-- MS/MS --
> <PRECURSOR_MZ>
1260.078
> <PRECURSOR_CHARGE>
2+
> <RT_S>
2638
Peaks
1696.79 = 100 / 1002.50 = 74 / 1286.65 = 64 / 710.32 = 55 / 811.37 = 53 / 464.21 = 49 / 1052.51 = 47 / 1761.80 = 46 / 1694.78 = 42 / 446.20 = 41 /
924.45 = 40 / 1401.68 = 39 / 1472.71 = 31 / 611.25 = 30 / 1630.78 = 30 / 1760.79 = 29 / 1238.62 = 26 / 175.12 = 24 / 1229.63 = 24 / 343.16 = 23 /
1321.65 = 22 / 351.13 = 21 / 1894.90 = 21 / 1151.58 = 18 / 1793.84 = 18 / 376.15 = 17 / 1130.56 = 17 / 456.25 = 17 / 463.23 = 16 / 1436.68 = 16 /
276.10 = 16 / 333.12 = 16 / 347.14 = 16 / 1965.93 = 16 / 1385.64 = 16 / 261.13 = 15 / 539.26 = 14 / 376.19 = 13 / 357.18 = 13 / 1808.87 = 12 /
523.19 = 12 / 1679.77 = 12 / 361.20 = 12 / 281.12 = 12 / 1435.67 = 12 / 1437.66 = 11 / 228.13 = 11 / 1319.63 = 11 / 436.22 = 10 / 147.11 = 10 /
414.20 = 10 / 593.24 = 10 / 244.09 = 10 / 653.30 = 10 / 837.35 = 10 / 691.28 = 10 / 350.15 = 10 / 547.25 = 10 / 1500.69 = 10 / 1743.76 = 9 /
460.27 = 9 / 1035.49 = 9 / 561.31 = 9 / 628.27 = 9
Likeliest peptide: MQASLMLPYDMSVQLTGNYNSR
Confidence in the match: 90%
Molecular formula: C107H171N29O35S3 | Calculated mass: 2518.1655 Da | Share of listed intensity explained: 25% | Bonds covered: 10 of 21 | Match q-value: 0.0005
Fragment matches:
175.12 → y1
376.15 → internal PYD
376.19 → y3
446.20 → internal MSVQ
539.26 → y4
653.30 → y5
710.32 → y6
811.37 → y7
924.45 → y8
1052.51 → y9
1151.58 → y10
1238.62 → y11

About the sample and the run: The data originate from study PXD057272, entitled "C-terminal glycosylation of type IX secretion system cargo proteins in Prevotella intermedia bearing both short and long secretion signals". Sample origin: Prevotella intermedia ATCC 25611 = DSM 20706. Sample conditions: strain: ATCC 25611; medium: brain-heart infusion and tryptic soy broth with hemin, vitamin K and cysteine; time: 24 h growth. The enzyme used for digestion was trypsin. The mass spectrometer used for acquisition was Orbitrap Fusion Lumos.